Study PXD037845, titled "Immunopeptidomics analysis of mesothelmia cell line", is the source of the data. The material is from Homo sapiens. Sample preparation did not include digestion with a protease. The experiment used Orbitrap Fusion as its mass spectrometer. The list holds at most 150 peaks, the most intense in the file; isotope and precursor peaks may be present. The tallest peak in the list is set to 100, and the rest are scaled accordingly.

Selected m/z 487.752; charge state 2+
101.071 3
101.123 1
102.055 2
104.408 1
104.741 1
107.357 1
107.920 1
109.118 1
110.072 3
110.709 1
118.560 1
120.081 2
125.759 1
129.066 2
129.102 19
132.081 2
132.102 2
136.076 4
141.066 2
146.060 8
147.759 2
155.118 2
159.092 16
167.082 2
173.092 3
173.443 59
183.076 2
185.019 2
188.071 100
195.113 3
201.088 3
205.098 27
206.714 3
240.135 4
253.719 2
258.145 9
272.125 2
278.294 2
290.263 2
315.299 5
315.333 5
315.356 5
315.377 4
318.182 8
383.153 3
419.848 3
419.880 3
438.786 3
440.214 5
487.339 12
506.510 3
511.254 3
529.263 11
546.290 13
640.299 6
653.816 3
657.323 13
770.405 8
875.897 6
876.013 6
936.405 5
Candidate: KEAEAQLW - 0.95
Elemental formula: C44H67N11O14; Matched intensity: 27%; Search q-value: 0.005; From protein: Cilia- and flagella-associated protein 298 (CFAP298, P57076); Protein positions: 185-192; Neutral mass: 973.489 Da
What each peak is: 205.10: y1 | 159.09: imm(W) | 657.32: b6 | 529.26: b5 | 258.15: b2 | 318.18: y2 | 770.41: b7 | 640.30: b6-NH3 | 440.21: b4-H2O | 240.14: b2-H2O | 101.07: imm(Q) | 511.25: b5-H2O | 272.13: internal-AEA | 102.06: imm(E)